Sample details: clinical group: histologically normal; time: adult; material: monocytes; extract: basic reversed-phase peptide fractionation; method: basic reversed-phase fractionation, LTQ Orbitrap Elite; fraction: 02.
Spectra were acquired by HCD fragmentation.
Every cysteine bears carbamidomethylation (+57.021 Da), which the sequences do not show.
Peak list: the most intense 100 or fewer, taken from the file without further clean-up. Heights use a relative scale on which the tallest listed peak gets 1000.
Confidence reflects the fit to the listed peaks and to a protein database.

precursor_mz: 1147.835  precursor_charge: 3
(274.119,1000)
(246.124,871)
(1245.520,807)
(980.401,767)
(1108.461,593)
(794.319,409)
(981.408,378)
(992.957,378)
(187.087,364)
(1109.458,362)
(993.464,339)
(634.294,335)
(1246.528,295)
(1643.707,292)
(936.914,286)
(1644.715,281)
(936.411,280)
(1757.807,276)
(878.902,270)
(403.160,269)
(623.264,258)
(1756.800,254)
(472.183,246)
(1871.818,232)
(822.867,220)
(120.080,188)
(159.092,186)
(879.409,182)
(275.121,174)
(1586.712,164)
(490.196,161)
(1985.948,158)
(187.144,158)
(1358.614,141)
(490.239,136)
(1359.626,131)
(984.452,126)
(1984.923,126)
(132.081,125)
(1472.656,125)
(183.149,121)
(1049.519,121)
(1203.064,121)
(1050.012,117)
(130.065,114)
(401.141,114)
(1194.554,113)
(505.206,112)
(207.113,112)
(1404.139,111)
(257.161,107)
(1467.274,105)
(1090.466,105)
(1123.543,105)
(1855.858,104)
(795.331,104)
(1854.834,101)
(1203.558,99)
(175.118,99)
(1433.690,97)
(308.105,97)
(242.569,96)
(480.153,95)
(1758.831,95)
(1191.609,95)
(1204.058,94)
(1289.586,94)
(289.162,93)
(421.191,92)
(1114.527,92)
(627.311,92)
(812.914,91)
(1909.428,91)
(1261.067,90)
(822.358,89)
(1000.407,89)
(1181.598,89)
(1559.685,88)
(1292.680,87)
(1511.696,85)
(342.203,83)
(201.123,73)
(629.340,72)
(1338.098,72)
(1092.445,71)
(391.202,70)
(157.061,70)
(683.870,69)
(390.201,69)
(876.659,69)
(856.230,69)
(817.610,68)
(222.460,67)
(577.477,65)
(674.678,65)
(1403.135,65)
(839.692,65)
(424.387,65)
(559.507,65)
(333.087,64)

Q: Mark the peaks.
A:
y1: 175.118
y2: 289.162
y4: 490.239
y6: 634.294
y7: 794.319
y8: 980.401
y9: 1108.461
y10: 1245.520
y10^2: 623.264
y11: 1358.614
y12: 1472.656
y13: 1586.712
y14: 1643.707
y14^2: 822.358
y15: 1756.800
y15^2: 878.902
y16: 1871.818
y16^2: 936.411
y17: 1984.923
y17^2: 992.957
y18^2: 1049.519
y20^2: 1203.064
y24^2: 1403.135
b2: 274.119
b3: 403.160
b4: 490.196
y9-H2O: 1090.466
y17-NH3^2: 984.452
y19-NH3^2: 1114.527
y20-NH3^2: 1194.554
b4-H2O: 472.183
a2: 246.124
int. CF: 308.105
int. GDC: 333.087
int. ILD: 342.203
int. NNGD: 401.141
int. CFI: 421.191
int. GDCF: 480.153
imm(F): 120.080
imm(W): 159.092
b2 isotope: 275.121
y15^2 isotope: 879.409
y16^2 isotope: 936.914
y8 isotope: 981.408
y17^2 isotope: 993.464
y18^2 isotope: 1050.012
y9 isotope: 1109.458
y20^2 isotope: 1203.558
y20^2 2nd isotope: 1204.058
y10 isotope: 1246.528
y11 isotope: 1359.626
y14 isotope: 1644.715
y15 isotope: 1757.807

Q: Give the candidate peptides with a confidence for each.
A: SWESFNNGDCFILDLGNNIHQWCGSNSNR (confidence 99%)

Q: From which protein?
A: Gelsolin (GSN, P06396), residues 206 to 234.

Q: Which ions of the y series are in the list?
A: y1, y2, y4, y6, y7, y8, y9, y10, y11, y12, y13, y14, y15, y16, y17, y18, y20 and y24.

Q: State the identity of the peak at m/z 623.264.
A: m/z 623.264 represents y10^2, namely the last 10 residues (HQWCGSNSNR), charge 2+.